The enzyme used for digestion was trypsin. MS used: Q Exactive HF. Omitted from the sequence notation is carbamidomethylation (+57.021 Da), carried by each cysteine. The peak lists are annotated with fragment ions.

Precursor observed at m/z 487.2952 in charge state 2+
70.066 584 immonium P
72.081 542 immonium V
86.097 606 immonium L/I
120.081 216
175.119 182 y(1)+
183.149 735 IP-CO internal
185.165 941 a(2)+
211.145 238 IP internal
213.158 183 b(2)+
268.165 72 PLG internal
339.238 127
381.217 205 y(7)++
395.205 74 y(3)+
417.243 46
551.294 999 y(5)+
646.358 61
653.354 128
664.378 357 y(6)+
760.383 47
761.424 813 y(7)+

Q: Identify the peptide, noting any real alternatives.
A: VIPLGVYGR - 99%